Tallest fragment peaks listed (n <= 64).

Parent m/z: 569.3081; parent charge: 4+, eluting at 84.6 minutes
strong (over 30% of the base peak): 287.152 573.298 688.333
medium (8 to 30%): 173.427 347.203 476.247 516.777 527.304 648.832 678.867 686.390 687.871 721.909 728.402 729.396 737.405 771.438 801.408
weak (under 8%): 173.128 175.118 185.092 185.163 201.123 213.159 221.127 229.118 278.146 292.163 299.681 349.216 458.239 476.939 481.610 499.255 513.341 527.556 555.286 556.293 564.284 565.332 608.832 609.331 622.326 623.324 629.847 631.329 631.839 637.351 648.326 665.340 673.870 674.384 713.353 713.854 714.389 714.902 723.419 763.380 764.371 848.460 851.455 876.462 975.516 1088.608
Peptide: YKNNDKIVIGAGTVLDPETAR, probability 0.99
Formula: C99H164N28O33
Theoretical neutral mass: 2273.2016 Da
Mass error: +0.8 ppm
Share of listed intensity explained: 61%
Bond coverage: 14 of 20
From protein: 2-dehydro-3-deoxyphosphogluconate aldolase/(4S)-4-hydroxy-2-oxoglutarate aldolase (eda, A0A3E2VL77)
Order not fixed by the main ion series: Y1-K2, N3-K6, G10-A11, T19-A20
Fragment assignments: 173.128 [internal-TV-CO], 175.118 [y1], 185.163 [internal-IV-CO], 201.123 [internal-TV], 213.159 [internal-IV], 229.118 [internal-LD], 278.146 [y5-H2O^2], 287.152 [y5^2], 292.163 [b2], 347.203 [y3], 458.239 [y4-H2O], 476.247 [y4], 555.286 [y5-H2O], 556.293 [y11-H2O^2], 573.298 [y5], 608.832 [b11^2], 637.351 [b12^2], 678.867 [b13-H2O^2], 687.871 [b13^2], 688.333 [y6], 728.402 [b14-H2O^2], 737.405 [b14^2], 763.380 [b6], 801.408 [y7], 848.460 [a7], 851.455 [b16^2], 876.462 [b7], 975.516 [b8], 1088.608 [b9]

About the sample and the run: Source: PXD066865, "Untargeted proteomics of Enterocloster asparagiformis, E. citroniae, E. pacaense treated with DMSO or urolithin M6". Conditions of this sample: material: cell lysate; treatment: vehicle (DMSO); time: 4 h. Proteins were cut into peptides with trypsin. Mass spectrometer used: Orbitrap Fusion.